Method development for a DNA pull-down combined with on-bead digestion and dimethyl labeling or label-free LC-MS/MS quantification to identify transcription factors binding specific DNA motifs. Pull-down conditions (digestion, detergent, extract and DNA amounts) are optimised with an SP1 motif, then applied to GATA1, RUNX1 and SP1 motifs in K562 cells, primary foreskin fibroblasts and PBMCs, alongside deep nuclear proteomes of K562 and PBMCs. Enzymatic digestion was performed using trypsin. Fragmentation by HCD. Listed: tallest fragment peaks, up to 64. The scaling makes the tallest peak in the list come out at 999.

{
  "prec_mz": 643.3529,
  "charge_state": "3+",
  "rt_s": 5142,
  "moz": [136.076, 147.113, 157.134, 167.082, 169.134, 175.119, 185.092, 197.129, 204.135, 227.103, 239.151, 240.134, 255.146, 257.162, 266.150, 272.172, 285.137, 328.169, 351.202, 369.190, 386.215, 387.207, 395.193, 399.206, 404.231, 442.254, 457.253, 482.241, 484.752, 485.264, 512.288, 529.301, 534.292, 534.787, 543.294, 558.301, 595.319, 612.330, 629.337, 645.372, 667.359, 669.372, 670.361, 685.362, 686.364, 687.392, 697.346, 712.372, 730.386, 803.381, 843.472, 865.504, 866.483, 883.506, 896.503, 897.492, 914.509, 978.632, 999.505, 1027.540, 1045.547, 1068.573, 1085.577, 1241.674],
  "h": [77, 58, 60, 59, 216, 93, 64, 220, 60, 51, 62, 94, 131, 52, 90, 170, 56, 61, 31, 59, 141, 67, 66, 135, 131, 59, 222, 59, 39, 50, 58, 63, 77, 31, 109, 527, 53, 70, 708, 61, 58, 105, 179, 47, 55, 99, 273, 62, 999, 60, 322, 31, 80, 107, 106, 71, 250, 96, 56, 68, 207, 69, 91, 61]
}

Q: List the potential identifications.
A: QKFPSVPVMALTATANPR - very high

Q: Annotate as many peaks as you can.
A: 167.082 [internal PS-H2O], 169.134 [internal VP-CO], 175.119 [y1], 185.092 [internal PS], 197.129 [internal VP], 239.151 [b2-H2O], 240.134 [b2-NH3], 255.146 [y2-NH3], 257.162 [b2], 272.172 [y2], 328.169 [internal PVM], 369.190 [y3-NH3], 386.215 [y3], 387.207 [b3-NH3], 399.206 [internal PVMA], 404.231 [b3], 442.254 [b8++], 457.253 [y4], 512.288 [internal PVMAL], 534.292 [b10-H2O++], 534.787 [b10-NH3++], 543.294 [b10++], 558.301 [y5], 612.330 [y12-H2O++], 629.337 [y6], 669.372 [b6-H2O], 670.361 [b6-NH3], 712.372 [y7-H2O], 730.386 [y7], 843.472 [y8], 866.483 [b8-NH3], 883.506 [b8], 896.503 [y9-H2O], 914.509 [y9], 1027.540 [y10-H2O], 1045.547 [y10], 1085.577 [b10], 1241.674 [y12]